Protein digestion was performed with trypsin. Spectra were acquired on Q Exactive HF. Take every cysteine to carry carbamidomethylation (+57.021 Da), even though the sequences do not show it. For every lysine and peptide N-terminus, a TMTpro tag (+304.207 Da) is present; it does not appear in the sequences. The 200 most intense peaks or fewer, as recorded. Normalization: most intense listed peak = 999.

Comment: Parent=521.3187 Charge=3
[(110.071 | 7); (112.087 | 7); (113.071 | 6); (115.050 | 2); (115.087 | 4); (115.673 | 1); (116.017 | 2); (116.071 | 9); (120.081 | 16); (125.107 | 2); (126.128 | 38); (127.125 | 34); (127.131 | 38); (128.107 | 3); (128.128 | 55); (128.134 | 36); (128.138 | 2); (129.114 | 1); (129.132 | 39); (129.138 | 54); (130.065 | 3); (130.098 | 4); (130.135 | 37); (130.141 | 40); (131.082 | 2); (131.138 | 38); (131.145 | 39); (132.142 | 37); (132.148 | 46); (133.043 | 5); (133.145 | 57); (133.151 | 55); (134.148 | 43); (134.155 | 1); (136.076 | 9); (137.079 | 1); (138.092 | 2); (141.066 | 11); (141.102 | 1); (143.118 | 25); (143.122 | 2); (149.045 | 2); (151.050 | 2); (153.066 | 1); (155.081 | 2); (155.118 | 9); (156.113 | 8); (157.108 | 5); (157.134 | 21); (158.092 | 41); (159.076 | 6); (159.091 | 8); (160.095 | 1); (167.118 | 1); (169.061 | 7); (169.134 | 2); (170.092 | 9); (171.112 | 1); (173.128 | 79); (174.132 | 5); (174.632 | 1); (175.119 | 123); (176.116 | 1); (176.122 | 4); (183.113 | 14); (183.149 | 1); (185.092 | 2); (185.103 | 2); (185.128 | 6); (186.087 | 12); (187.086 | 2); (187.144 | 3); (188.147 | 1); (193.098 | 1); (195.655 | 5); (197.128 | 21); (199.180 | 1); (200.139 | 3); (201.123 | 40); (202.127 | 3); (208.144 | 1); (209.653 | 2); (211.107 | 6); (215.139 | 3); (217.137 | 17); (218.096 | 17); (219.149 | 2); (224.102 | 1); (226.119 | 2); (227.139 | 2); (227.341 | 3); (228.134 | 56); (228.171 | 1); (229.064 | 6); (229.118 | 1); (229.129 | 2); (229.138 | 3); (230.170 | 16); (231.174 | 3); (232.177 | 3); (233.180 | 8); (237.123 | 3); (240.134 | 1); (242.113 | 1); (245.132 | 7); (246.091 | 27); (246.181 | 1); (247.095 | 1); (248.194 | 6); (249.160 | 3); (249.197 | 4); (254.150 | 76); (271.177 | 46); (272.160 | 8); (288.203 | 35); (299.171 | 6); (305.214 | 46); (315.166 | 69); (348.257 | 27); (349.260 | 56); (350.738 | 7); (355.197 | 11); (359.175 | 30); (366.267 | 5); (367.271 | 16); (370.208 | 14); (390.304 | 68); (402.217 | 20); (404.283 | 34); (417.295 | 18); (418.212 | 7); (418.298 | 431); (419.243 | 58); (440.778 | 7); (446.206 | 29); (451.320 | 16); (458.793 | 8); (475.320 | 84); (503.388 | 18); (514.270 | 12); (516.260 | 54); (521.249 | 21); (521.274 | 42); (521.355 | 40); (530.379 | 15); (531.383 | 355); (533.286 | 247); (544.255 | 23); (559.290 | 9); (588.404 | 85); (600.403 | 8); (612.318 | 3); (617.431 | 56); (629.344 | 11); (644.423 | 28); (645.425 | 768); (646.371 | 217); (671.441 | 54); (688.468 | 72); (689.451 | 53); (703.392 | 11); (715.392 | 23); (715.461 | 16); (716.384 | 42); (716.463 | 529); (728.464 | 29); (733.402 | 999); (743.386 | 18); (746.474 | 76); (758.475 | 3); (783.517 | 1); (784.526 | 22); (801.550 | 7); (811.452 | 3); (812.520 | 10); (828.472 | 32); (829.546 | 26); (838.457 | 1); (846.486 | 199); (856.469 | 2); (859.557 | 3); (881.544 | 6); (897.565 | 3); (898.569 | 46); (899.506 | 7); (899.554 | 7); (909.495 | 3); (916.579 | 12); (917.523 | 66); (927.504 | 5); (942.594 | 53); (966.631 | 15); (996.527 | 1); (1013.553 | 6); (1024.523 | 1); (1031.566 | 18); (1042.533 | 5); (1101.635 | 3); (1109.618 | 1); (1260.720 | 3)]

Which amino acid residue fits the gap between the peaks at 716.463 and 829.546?
The observed gap, 113.083, agrees with the residue mass of leucine or isoleucine (L/I), 113.084.

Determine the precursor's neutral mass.
The neutral mass is 1560.934 Da, from (m/z − 1.00728) × 3.

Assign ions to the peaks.
175.119 y1 +R, 288.203 y2 +I, 419.243 y3 +M, 533.286 y4 +N, 646.371 y5 +L, 733.402 y6 +S, 846.486 y7 +L, 917.523 y8 +A, 1031.566 y9 +N, 418.298 b1 +L, 531.383 b2 +L, 645.425 b3 +N, 716.463 b4 +A, 829.546 b5 +L, 916.579 b6 +S, 157.108 y1-H2O, 158.092 y1-NH3, 271.177 y2-NH3, 402.217 y3-NH3, 516.260 y4-NH3, 629.344 y5-NH3, 715.392 y6-H2O, 828.472 y7-H2O, 899.506 y8-H2O, 1013.553 y9-H2O, 812.520 b5-NH3, 898.569 b6-H2O, 899.554 b6-NH3, 390.304 a1, 503.388 a2, 617.431 a3, 688.468 a4, 801.550 a5, 157.134 internal-AL-CO, 173.128 internal-LS-CO, 183.113 internal-LS-H2O, 185.128 internal-AL, 186.087 internal-NA, 200.139 internal-LN-CO, 201.123 internal-LS, 217.137 internal-MI-CO, 218.096 internal-NM-CO, 228.134 internal-LN, 245.132 internal-MI, 246.091 internal-NM, 254.150 internal-ALS-H2O, 272.160 internal-ALS, 299.171 internal-LNA, 315.166 internal-SLN, 359.175 internal-LNM, 446.206 internal-SLNM, 112.087 imm R-NH3, 129.114 imm R, 305.214 whole tag, 126.128 tag reporter, 127.125 tag reporter, 127.131 tag reporter, 128.128 tag reporter, 128.134 tag reporter, 128.138 tag reporter, 129.132 tag reporter, 129.138 tag reporter, 130.135 tag reporter, 130.141 tag reporter, 131.138 tag reporter, 131.145 tag reporter, 132.142 tag reporter, 132.148 tag reporter, 133.145 tag reporter, 133.151 tag reporter, 134.148 tag reporter, 134.155 tag reporter, 174.132 internal-LS-CO iso1, 176.122 y1 iso1, 202.127 internal-LS iso1, 247.095 internal-NM iso1

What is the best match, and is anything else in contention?
LLNALSLNMIR (prob. 99%)

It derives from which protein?
3-hydroxyisobutyryl-CoA hydrolase, mitochondrial (Hibch, Q5XIE6), residues 55 to 65.

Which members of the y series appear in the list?
y1, y2, y3, y4, y5, y6, y7, y8 and y9.